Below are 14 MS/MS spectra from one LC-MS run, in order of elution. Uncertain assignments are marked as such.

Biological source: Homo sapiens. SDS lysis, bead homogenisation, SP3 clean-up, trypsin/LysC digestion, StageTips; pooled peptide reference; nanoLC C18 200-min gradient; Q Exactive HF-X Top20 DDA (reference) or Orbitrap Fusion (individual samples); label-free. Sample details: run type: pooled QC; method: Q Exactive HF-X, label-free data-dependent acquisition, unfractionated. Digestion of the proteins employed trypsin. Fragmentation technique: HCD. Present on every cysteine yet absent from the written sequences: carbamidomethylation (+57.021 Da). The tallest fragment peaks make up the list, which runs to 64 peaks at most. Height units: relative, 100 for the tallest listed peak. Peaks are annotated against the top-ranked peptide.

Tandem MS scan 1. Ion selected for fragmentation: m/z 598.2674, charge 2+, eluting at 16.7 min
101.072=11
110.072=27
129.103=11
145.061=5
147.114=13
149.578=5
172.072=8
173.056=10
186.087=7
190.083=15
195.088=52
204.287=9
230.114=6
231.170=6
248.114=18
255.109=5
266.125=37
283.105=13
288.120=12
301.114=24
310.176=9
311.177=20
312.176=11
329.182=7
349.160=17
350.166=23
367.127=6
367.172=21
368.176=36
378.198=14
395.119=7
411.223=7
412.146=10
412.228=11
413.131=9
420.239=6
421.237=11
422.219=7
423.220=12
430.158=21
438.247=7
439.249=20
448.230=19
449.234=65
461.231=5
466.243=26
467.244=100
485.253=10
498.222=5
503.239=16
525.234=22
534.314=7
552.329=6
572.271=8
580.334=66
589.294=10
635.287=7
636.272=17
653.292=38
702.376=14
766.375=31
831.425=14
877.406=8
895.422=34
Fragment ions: 147.11 [y1], 378.20 [y4], 525.23 [y5], 653.29 [y6], 766.38 [y7], 895.42 [y8], 173.06 [b2], 301.11 [b3], 430.16 [b4], 129.10 [y1-H2O], 589.29 [y6-CH4SO], 635.29 [y6-H2O], 636.27 [y6-NH3], 702.38 [y7-CH4SO], 831.43 [y8-CH4SO], 877.41 [y8-H2O], 503.24 [y9-H2O 2+], 283.11 [b3-H2O], 412.15 [b4-H2O], 413.13 [b4-NH3], 145.06 [a2], 101.07 [Imm-Q]
Match: N(+0.98)GQEIQM(+15.99)SGSK
Assignment confidence: 98%
Observed mass: 1194.520 Da

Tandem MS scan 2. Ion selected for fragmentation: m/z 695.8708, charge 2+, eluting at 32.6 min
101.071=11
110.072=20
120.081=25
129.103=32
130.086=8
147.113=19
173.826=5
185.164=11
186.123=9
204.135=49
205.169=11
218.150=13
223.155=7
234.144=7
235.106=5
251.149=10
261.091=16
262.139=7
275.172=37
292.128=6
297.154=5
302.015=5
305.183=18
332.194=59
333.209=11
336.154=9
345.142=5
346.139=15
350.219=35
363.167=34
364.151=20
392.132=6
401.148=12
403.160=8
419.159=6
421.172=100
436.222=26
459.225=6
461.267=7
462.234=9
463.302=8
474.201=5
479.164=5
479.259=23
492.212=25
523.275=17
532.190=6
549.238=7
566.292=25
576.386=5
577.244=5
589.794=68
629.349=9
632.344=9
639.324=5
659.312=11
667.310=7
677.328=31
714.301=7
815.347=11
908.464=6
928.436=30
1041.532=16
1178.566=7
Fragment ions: 262.14 [y2], 577.24 [y5], 714.30 [y6], 815.35 [y7], 928.44 [y8], 589.79 [y10 2+], 639.32 [y11 2+], 350.22 [b3], 463.30 [b4], 576.39 [b5], 629.35 [b11 2+], 185.16 [a2], 110.07 [Imm-H]
Match: LVHIITHGEEKD
Assignment confidence: 99%
Observed mass: 1389.727 Da

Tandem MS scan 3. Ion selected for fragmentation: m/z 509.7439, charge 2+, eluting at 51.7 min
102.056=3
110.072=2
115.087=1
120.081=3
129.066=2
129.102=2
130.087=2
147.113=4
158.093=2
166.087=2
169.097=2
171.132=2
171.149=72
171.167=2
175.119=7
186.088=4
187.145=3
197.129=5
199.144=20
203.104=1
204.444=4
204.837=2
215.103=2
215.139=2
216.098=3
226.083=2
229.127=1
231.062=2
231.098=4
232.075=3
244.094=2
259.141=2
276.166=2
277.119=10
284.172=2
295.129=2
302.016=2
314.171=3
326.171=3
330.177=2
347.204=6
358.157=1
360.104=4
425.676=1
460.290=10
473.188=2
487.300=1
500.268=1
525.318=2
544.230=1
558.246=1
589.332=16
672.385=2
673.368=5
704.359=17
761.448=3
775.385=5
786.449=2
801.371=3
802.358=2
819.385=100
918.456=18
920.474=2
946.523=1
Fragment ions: 175.12 [y1], 276.17 [y2], 347.20 [y3], 460.29 [y4], 589.33 [y5], 775.39 [y7], 244.09 [b2], 158.09 [y1-NH3], 259.14 [y2-NH3], 330.18 [y3-NH3], 226.08 [b2-H2O], 216.10 [a2], 102.06 [Imm-E]
Match: QDDAELATR
Assignment confidence: 80%
Alternatives: QDADELATR (prob. 10%)
These differ by one swap of neighbours.
Observed mass: 1017.473 Da

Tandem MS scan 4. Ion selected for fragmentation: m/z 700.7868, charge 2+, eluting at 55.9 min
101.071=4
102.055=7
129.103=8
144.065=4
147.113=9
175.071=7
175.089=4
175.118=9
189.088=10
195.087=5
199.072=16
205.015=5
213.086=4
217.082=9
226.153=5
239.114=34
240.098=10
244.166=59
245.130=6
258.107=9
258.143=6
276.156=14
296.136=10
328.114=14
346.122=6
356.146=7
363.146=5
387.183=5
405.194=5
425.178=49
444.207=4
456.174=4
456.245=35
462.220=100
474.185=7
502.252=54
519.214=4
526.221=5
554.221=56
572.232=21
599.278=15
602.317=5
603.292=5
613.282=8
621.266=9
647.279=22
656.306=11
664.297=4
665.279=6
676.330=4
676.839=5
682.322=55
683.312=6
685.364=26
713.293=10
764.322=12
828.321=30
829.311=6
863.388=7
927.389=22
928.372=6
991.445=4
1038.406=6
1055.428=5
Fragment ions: 147.11 [y1], 713.29 [y5], 828.32 [y6], 927.39 [y7], 217.08 [b2], 346.12 [b3], 474.19 [b4], 129.10 [y1-H2O], 764.32 [y6-CH4SO], 863.39 [y7-CH4SO], 991.45 [y8-CH4SO], 199.07 [b2-H2O], 328.11 [b3-H2O], 456.17 [b4-H2O], 189.09 [a2], 101.07 [Imm-Q], 102.06 [Imm-E]
Match: DTEQVDNW(+31.99)M(+15.99)SK
Assignment confidence: 85%
Alternatives: another sequence or form (prob. 15%)
Observed mass: 1399.559 Da

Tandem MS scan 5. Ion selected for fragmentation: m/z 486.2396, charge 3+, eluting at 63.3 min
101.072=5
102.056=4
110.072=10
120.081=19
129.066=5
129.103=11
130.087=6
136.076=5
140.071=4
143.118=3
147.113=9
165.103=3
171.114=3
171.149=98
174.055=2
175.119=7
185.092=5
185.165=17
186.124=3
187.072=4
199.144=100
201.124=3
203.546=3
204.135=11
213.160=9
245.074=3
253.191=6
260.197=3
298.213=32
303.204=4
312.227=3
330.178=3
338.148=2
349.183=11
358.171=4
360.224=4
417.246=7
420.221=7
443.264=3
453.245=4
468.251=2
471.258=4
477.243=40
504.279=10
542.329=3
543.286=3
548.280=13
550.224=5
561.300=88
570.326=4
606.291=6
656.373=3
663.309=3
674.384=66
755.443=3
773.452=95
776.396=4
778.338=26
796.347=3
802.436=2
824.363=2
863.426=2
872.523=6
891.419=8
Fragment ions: 175.12 [y1], 349.18 [y3], 420.22 [y4], 477.24 [y5], 548.28 [y6], 776.40 [y8], 796.35 [b7], 550.22 [b5-H2O], 663.31 [b6-H2O], 778.34 [b7-H2O], 891.42 [b8-H2O], 102.06 [a1], 110.07 [Imm-H]
Match: ETAEHLDLAGASSR
Assignment confidence: 99%
Observed mass: 1455.697 Da

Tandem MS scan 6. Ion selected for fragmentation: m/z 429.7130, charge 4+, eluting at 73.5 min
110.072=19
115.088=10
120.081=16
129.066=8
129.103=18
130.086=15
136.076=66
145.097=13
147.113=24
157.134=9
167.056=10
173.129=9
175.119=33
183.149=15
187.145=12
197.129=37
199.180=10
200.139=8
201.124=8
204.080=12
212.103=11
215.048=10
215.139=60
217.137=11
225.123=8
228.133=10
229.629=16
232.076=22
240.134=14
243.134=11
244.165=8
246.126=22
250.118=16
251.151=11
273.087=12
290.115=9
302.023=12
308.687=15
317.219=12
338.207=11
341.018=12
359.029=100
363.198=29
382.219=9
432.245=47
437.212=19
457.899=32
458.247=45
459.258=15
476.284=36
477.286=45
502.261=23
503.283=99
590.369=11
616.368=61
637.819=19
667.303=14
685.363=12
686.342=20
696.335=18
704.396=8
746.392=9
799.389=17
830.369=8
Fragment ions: 175.12 [y1], 502.26 [y4], 696.34 [y6], 637.82 [y11 2+], 686.34 [y12 2+], 457.90 [y12 3+], 232.08 [b2], 204.08 [a2], 110.07 [Imm-H]
Match: ACLPNLDHVGHPTER
Assignment confidence: 85%
Alternatives: another sequence or form (prob. 15%)
Observed mass: 1714.823 Da

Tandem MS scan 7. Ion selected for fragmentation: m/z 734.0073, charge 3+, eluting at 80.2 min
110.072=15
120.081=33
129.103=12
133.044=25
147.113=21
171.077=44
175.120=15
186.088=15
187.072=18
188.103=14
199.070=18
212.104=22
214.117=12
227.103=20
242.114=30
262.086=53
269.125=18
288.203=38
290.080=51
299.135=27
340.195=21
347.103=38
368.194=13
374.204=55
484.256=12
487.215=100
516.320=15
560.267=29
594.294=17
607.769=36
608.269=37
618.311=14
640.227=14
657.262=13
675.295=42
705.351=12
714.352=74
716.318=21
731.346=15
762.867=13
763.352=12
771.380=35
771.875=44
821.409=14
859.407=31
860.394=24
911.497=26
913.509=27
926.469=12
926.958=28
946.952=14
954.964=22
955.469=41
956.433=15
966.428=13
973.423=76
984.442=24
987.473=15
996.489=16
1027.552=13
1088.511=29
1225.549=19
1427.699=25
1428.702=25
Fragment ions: 147.11 [y1], 594.29 [y5], 731.35 [y6], 859.41 [y8], 987.47 [y9], 1088.51 [y10], 1427.70 [y13], 714.35 [y13 2+], 771.38 [y14 2+], 926.47 [y17 2+], 954.96 [y18 2+], 290.08 [b2], 347.10 [b3], 657.26 [b6], 129.10 [y1-H2O], 705.35 [y13-H2O 2+], 762.87 [y14-NH3 2+], 640.23 [b6-NH3], 133.04 [a1], 262.09 [a2], 269.13 [int(GPN)], 368.19 [int(GPNV)], 110.07 [Imm-H], 771.88 [y14 2+ iso1], 955.47 [y18 2+ iso1], 1428.70 [y13 iso1]
Match: CEGPNVNPELTQGAHSSCLK isolated at M+2
Assignment confidence: 98%
Observed mass: 2199.000 Da (M+2 peak)

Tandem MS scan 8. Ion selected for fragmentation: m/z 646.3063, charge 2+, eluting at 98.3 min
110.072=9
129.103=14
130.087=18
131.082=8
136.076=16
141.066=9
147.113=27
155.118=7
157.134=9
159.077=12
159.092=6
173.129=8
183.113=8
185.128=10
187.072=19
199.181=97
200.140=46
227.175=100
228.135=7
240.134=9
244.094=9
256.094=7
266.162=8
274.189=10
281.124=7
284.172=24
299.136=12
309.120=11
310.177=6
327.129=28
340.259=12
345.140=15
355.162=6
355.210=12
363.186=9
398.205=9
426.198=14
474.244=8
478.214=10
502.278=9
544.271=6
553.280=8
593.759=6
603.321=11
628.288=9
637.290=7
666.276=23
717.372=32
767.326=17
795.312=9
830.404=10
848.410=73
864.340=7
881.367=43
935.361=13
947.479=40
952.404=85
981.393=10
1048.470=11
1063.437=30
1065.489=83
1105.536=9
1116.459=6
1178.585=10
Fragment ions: 147.11 [y1], 284.17 [y2], 355.21 [y3], 502.28 [y4], 603.32 [y5], 717.37 [y6], 848.41 [y7], 947.48 [y8], 474.24 [y8 2+], 553.28 [y10 2+], 187.07 [b2], 244.09 [b3], 345.14 [b4], 129.10 [y1-H2O], 130.09 [y1-NH3], 266.16 [y2-H2O], 830.40 [y7-H2O], 544.27 [y10-H2O 2+], 327.13 [b4-H2O], 426.20 [b5-H2O], 159.08 [a2], 110.07 [Imm-H]
Match: ADGTVMNTFAHK
Assignment confidence: 99%
Observed mass: 1290.598 Da

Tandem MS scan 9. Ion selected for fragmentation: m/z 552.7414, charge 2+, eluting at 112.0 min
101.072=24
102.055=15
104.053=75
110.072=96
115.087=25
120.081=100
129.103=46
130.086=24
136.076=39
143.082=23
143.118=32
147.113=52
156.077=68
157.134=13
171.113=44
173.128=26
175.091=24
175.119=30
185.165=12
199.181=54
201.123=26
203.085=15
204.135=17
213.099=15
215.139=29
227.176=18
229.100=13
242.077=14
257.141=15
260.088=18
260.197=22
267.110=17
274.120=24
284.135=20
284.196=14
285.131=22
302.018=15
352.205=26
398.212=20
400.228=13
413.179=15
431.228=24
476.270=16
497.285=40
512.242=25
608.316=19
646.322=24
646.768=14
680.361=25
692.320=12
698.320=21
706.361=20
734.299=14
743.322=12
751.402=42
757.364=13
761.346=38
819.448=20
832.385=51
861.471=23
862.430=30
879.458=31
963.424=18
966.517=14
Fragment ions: 156.08 [y1], 213.10 [y2], 284.14 [y3], 413.18 [y4], 512.24 [y5], 698.32 [y6], 260.09 [b3], 242.08 [b3-H2O], 102.06 [Imm-E], 110.07 [Imm-H], 120.08 [Imm-F]
Match: GSDFWVEAGH
Assignment confidence: 95%
Observed mass: 1103.468 Da

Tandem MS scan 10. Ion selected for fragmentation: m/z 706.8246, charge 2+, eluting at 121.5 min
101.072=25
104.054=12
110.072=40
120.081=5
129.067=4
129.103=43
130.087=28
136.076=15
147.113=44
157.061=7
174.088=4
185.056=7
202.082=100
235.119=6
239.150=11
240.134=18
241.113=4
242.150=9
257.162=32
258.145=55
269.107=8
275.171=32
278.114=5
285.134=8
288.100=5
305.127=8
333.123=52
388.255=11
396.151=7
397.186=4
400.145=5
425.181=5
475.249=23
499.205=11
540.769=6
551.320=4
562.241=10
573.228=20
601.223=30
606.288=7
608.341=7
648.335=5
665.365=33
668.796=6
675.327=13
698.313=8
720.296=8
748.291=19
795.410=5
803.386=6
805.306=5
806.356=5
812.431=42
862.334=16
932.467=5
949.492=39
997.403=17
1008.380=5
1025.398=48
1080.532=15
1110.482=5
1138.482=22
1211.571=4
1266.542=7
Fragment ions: 147.11 [y1], 275.17 [y2], 388.26 [y3], 551.32 [y4], 608.34 [y5], 665.37 [y6], 812.43 [y7], 949.49 [y8], 475.25 [y8 2+], 1080.53 [y9], 540.77 [y9 2+], 1211.57 [y10], 606.29 [y10 2+], 202.08 [b2], 333.12 [b3], 601.22 [b5], 748.29 [b6], 805.31 [b7], 862.33 [b8], 1025.40 [b9], 1138.48 [b10], 1266.54 [b11], 129.10 [y1-H2O], 130.09 [y1-NH3], 257.16 [y2-H2O], 258.15 [y2-NH3], 648.34 [y6-NH3], 795.41 [y7-NH3], 932.47 [y8-NH3], 185.06 [b2-NH3], 1008.38 [b9-NH3], 174.09 [a2], 305.13 [a3], 573.23 [a5], 720.30 [a6], 997.40 [a9], 1110.48 [a10], 698.31 [parent-NH3 2+], 241.11 [int(MH-CO)], 242.15 [int(IQ)], 269.11 [int(MH)], 278.11 [int(GGY)], 285.13 [int(HF)], 400.15 [int(MMH)], 425.18 [int(FGGY)], 101.07 [Imm-Q], 104.05 [Imm-M], 110.07 [Imm-H], 120.08 [Imm-F], 136.08 [Imm-Y]
Match: SNMMHFGGYIQK
Assignment confidence: 99%
Observed mass: 1411.635 Da

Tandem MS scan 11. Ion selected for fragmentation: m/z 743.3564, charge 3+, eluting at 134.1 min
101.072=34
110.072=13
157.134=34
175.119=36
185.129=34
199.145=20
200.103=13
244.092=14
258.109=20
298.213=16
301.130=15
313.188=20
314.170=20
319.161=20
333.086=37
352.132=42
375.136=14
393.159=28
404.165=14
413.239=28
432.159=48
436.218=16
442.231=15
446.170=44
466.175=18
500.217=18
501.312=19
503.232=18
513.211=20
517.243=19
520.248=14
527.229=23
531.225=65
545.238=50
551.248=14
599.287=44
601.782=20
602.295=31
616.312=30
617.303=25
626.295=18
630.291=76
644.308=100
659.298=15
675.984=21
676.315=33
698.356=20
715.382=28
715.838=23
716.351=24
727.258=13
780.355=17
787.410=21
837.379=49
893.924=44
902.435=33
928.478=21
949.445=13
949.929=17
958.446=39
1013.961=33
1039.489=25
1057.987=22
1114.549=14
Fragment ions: 175.12 [y1], 617.30 [y5], 787.41 [y7], 902.44 [y8], 1039.49 [y9], 520.25 [y9 2+], 601.78 [y10 2+], 659.30 [y11 2+], 715.84 [y12 2+], 780.36 [y13 2+], 837.38 [y14 2+], 893.92 [y15 2+], 958.45 [y16 2+], 1057.99 [y18 2+], 185.13 [b2], 313.19 [b3], 442.23 [b4], 599.29 [y5-H2O], 698.36 [y6-H2O], 949.45 [y16-H2O 2+], 949.93 [y16-NH3 2+], 1013.96 [y17-NH3 2+], 157.13 [a2], 101.07 [Imm-Q], 110.07 [Imm-H]
Match: IAQELNELDYHDAVNVNDR
Assignment confidence: 99%
Observed mass: 2227.047 Da

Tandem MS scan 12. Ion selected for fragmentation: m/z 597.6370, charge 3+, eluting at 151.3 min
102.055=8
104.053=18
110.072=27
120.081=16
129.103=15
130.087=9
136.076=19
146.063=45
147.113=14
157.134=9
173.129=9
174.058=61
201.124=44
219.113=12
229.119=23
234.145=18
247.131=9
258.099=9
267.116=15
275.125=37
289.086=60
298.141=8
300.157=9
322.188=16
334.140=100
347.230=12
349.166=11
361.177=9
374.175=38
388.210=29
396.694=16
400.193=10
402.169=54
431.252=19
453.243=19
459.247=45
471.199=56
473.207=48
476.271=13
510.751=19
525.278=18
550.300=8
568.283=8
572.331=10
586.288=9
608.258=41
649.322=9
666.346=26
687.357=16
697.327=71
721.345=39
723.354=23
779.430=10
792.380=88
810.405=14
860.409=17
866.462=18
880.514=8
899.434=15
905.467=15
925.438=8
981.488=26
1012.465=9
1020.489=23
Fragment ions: 147.11 [y1], 234.15 [y2], 347.23 [y3], 476.27 [y4], 666.35 [y5], 779.43 [y6], 866.46 [y7], 981.49 [y8], 400.19 [b4], 568.28 [b6], 697.33 [b7], 349.17 [b7 2+], 810.41 [b8], 925.44 [b9], 1012.47 [b10], 129.10 [y1-H2O], 130.09 [y1-NH3], 459.25 [y4-NH3], 649.32 [y5-NH3], 687.36 [y12-H2O 2+], 298.14 [int(PAE)], 102.06 [Imm-E]
Match: GDARPAEIDSLW(+3.99)EISK
Assignment confidence: 90%
Observed mass: 1789.889 Da

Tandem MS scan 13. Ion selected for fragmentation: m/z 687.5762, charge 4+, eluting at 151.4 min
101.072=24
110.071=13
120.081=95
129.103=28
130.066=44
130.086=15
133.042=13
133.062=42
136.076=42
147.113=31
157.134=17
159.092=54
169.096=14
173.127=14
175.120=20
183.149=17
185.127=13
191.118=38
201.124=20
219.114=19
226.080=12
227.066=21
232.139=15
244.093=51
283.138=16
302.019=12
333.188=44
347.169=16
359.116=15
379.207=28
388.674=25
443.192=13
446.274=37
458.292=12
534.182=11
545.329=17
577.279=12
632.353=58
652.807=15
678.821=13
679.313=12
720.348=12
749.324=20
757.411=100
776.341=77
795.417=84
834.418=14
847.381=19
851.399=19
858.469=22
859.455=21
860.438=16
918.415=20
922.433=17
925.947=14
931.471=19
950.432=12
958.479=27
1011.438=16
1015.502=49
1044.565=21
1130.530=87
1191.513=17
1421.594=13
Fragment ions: 147.11 [y1], 458.29 [y4], 545.33 [y5], 757.41 [y7], 379.21 [y7 2+], 858.47 [y8], 219.11 [b2], 347.17 [b3], 1421.59 [b12], 129.10 [y1-H2O], 130.09 [y1-NH3], 720.35 [b6-H2O], 191.12 [a2], 283.14 [int(PAN)], 101.07 [Imm-Q], 110.07 [Imm-H], 120.08 [Imm-F], 133.04 [Imm-C(cam)], 136.08 [Imm-Y], 159.09 [Imm-W]
Match: AFQYVETHGEVCPANWTPDSPTIK
Assignment confidence: 90%
Observed mass: 2746.276 Da

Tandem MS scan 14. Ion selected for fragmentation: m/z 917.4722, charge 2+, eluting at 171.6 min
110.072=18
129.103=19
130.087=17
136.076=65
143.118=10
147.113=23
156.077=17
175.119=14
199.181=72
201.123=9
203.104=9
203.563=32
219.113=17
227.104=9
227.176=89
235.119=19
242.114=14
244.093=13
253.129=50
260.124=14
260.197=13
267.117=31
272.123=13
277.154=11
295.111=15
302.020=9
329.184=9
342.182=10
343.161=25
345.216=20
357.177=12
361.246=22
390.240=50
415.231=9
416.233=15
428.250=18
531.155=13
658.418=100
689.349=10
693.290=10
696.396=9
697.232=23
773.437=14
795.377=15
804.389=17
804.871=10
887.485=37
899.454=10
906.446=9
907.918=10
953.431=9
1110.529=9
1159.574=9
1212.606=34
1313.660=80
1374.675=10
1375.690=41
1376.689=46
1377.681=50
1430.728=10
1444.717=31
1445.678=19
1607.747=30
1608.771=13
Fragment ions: 147.11 [y1], 260.20 [y2], 361.25 [y3], 658.42 [y6], 773.44 [y7], 887.49 [y8], 1212.61 [y11], 1313.66 [y12], 1444.72 [y13], 1607.75 [y14], 804.39 [y14 2+], 227.18 [b2], 390.24 [b3], 129.10 [y1-H2O], 130.09 [y1-NH3], 795.38 [y14-H2O 2+], 199.18 [a2], 201.12 [int(SL)], 267.12 [int(YM-CO)], 277.15 [int(LY)], 295.11 [int(YM)], 343.16 [int(EVN)], 136.08 [Imm-Y]
Match: ILYMTD(-18.01)EVNDPSLTIK
Assignment confidence: 60%
Alternatives: ILYMTDE(-18.01)VNDPSLTIK (prob. 25%); another sequence or form (prob. 15%)
The peaks do not settle the modification site.
Observed mass: 1832.930 Da